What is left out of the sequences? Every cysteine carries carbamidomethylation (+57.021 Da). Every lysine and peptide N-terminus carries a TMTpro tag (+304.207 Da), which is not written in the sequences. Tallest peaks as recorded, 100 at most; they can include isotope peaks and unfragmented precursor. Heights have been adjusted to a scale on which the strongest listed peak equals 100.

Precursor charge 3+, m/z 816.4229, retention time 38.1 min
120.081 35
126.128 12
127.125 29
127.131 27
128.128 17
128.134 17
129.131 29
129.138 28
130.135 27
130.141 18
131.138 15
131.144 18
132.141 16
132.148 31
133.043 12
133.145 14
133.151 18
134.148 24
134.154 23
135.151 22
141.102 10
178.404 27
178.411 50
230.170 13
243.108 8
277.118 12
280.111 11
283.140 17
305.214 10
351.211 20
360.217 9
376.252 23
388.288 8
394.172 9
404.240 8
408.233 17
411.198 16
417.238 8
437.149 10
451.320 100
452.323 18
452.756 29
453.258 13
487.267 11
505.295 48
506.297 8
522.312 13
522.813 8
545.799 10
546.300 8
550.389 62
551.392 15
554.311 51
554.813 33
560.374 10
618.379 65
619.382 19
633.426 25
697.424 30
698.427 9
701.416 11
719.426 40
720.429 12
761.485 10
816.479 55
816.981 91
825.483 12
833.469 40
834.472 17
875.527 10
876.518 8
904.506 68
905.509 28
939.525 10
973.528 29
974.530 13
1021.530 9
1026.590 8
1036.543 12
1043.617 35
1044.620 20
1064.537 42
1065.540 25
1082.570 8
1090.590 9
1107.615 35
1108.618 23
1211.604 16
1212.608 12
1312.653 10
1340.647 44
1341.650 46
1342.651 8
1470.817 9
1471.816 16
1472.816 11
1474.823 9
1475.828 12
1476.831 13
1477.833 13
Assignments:
  451.320 y1 +K
  550.389 y2 +V
  697.424 y3 +M(+15.99)
  825.483 y4 +Q
  939.525 y5 +N
  1107.615 y7 +PA
  554.311 y7 2+
  376.252 b1 +A
  505.295 b2 +E
  618.379 b3 +I
  719.426 b4 +T
  833.469 b5 +N
  904.506 b6 +A
  1064.537 b7 +C
  1211.604 b8 +F
  1340.647 b9 +E
  633.426 y3-CH4SO
  761.485 y4-CH4SO
  875.527 y5-CH4SO
  1043.617 y7-CH4SO
  1090.590 y7-NH3
  522.312 y7-CH4SO 2+
  545.799 y7-NH3 2+
  701.416 b4-H2O
  876.518 a6
  1036.543 a7
  1312.653 a9
  243.108 NQ internal
  277.118 FE internal
  283.140 PAN internal
  411.198 PANQ internal
  437.149 CFE internal
  120.081 imm. F
  133.043 imm. C(cam)
  305.214 whole tag
  126.128 reporter
  127.125 reporter
  127.131 reporter
  128.128 reporter
  128.134 reporter
  129.131 reporter
  129.138 reporter
  130.135 reporter
  130.141 reporter
  131.138 reporter
  131.144 reporter
  132.141 reporter
  132.148 reporter
  133.145 reporter
  133.151 reporter
  134.148 reporter
  134.154 reporter
  135.151 reporter
  452.323 y1 13C
  506.297 b2 13C
  522.813 y7-CH4SO 2+ 13C
  546.300 y7-NH3 2+ 13C
  551.392 y2 13C
  554.813 y7 2+ 13C
  619.382 b3 13C
  698.427 y3 13C
  720.429 b4 13C
  834.472 b5 13C
  905.509 b6 13C
  1044.620 y7-CH4SO 13C
  1065.540 b7 13C
  1108.618 y7 13C
  1212.608 b8 13C
  1341.650 b9 13C
  1342.651 b9 13C2
Candidate: AEITNACFEPANQM(+15.99)VK (99%)
Elemental formula: C93[13C]14H173N23[15N]4O33S2
Precursor error: -0.5 ppm
Bonds covered: 14 of 15
Measured neutral mass: 2446.247 Da
Specificity: one end was not made by the enzyme
Residues whose order the peaks leave open: P10-A11

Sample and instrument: The sample derives from Homo sapiens. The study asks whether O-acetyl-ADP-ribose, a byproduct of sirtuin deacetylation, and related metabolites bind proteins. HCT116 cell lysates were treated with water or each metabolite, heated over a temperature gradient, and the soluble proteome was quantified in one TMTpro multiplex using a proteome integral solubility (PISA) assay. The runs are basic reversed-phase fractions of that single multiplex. Recorded for this sample: strain: HCT116; material: cell lysate; extract: soluble fraction after 48-58 °C heat gradient; multiplexed treatments: water control, O-acetyl-ADP-ribose, ADP-ribose, nicotinamide, NAD, AMP (1 mM each). The proteins had been digested by trypsin. MS instrument: Orbitrap Fusion Lumos | fragmentation: HCD.